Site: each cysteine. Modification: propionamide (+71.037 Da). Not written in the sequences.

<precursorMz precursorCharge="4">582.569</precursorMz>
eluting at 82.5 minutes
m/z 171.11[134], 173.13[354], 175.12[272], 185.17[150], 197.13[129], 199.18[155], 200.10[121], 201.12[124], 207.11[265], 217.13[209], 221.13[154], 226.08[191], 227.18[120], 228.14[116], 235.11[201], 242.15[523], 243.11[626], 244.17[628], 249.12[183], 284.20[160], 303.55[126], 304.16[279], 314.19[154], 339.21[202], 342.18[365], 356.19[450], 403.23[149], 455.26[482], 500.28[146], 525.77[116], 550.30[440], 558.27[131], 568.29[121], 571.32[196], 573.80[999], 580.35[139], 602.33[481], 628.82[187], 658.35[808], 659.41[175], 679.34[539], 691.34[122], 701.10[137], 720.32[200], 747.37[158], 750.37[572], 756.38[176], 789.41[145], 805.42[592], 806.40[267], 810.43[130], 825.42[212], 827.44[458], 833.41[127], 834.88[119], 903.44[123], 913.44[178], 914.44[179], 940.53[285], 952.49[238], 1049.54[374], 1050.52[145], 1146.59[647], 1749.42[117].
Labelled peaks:
* 244.17 = y2 +PK
* 500.28 = y4 +QQ
* 571.32 = y5 +A
* 658.35 = y6 +S
* 805.42 = y7 +F
* 952.49 = y8 +F
* 1049.54 = y9 +P
* 1146.59 = y10 +P
* 573.80 = y10^2
* 243.11 = b2 +NQ
* 356.19 = b3 +I
* 455.26 = b4 +V
* 602.33 = b5 +F
* 827.44 = b8 +PAG
* 940.53 = b9 +I
* 628.82 = y11-H2O^2
* 226.08 = b2-NH3
* 171.11 = internal-GI
* 199.18 = internal-IL-CO
* 200.10 = internal-AQ
* 207.11 = internal-FS-CO
* 227.18 = internal-IL
* 235.11 = internal-FS
* 242.15 = internal-QI
* 284.20 = internal-GIL
* 339.21 = internal-LQP
* 342.18 = internal-PPF
* 580.35 = internal-PAGILQ
Peptide call: NQIVFPAGILQPPFFSAQQPK - very strong, 99%
Chemical formula: C111H167N27O28
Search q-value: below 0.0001
Source protein: Neprilysin (MME, E1BPL8)
Apparently also in the isolation window: TFVQEDIYAEFVER (3+, m/z 582.62): y1 175.12, b2 249.12, y2 304.16, y3 403.23, y4 550.30, y5 679.34, b6 720.32, y6 750.37, b7 833.41, y7 913.44

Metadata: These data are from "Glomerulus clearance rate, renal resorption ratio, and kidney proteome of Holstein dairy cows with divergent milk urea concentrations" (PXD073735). Species of origin: Bos taurus. The sample: strain: German Holstein; material: kidney cortex and medulla; medium: total mixed ration, 15% crude protein. Peptides were generated by digestion with trypsin. The data come from Q Exactive HF.